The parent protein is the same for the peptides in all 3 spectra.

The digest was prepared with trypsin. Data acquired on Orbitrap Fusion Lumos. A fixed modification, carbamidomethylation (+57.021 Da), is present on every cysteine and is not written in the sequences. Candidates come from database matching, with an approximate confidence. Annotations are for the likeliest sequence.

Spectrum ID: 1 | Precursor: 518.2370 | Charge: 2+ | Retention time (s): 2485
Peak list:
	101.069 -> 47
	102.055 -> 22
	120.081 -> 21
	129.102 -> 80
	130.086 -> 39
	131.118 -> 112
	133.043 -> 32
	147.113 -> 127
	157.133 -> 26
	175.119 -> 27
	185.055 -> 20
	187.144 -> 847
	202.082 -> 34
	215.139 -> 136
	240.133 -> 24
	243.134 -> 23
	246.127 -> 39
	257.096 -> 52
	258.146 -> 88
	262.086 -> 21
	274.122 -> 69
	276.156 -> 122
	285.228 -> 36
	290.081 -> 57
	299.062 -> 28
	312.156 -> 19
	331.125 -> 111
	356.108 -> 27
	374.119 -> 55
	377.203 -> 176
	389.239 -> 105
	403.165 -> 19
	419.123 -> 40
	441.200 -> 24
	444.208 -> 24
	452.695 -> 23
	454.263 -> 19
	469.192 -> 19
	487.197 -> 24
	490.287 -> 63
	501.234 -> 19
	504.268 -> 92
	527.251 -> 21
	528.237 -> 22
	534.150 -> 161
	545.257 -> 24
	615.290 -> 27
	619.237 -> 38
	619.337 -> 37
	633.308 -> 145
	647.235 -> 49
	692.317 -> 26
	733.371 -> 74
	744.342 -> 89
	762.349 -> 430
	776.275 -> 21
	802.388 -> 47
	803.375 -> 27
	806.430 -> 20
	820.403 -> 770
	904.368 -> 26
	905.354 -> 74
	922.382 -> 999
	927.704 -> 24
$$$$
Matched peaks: {"922.382": "y7+", "762.349": "y6+", "534.150": "CEED internal", "633.308": "y5+", "215.139": "LE-CO internal", "147.113": "y1+", "276.156": "y2+", "389.239": "y3+", "504.268": "y4+", "744.342": "y6-H2O+", "258.146": "y2-H2O+", "129.102": "y1-H2O+", "905.354": "y7-NH3+", "274.122": "b2+", "290.081": "CE internal", "374.119": "EED internal", "647.235": "b5+", "419.123": "CEE internal", "246.127": "a2+", "130.086": "y1-NH3+", "619.237": "a5+", "133.043": "imm(C(cam))", "356.108": "EED-H2O internal", "904.368": "y7-H2O+", "243.134": "LE internal", "102.055": "imm(E)", "262.086": "CE-CO internal", "403.165": "b3+"}
Proposed peptides:
  ICEEDLEK [0.99]

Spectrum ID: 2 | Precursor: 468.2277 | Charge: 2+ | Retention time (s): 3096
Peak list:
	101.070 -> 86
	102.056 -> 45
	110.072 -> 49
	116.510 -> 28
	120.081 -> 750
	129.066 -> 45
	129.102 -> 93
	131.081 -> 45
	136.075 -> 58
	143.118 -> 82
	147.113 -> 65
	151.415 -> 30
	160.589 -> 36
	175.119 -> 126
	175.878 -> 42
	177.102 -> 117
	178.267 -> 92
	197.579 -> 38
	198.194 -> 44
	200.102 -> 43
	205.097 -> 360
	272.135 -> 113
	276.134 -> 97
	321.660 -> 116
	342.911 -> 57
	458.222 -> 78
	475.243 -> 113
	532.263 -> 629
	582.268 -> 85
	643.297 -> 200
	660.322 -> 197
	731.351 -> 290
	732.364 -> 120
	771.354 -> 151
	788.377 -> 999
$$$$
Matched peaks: {"788.377": "y7+", "120.081": "imm(F)", "532.263": "y4+", "205.097": "b2+", "731.351": "y6+", "643.297": "y5-NH3+", "660.322": "y5+", "771.354": "y7-NH3+", "175.119": "y1+", "177.102": "a2+", "272.135": "y2-NH3+", "475.243": "y3+", "276.134": "b3+", "101.070": "imm(Q)", "129.066": "GA internal", "200.102": "AQ internal"}
Proposed peptides:
  FGAQGWNR [0.99]

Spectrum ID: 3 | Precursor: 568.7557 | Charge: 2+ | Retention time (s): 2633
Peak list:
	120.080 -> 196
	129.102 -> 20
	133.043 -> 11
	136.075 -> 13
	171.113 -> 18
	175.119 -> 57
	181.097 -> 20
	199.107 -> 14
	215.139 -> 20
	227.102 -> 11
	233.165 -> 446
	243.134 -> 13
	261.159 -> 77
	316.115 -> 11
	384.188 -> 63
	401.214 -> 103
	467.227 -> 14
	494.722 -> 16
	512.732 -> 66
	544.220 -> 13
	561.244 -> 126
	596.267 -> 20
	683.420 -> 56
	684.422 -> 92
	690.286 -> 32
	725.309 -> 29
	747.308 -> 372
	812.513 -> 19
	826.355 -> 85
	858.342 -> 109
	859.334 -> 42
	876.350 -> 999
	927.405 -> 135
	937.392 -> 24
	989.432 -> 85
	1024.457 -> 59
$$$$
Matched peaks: {"876.350": "y7+", "233.165": "a2+", "747.308": "y6+", "120.080": "imm(F)", "561.244": "y4+", "858.342": "y7-H2O+", "401.214": "y3+", "989.432": "y8+", "261.159": "b2+", "384.188": "y3-NH3+", "175.119": "y1+", "690.286": "y5+", "215.139": "IE-CO internal", "199.107": "PE-CO internal", "544.220": "y4-NH3+", "243.134": "IE internal", "133.043": "imm(C(cam))", "227.102": "PE internal", "316.115": "EGE internal"}
Proposed peptides:
  FIEGECPER [0.99]

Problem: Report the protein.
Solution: Dynein heavy chain coiled coil stalk domain-containing protein (g.22161, A0A1B6F861, Cuerna arida).

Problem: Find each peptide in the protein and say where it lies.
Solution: ICEEDLEK (51-58), FIEGECPER (733-741), FGAQGWNR (973-980).

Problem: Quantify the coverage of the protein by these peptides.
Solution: In residues: 25 of 1392, or 2%.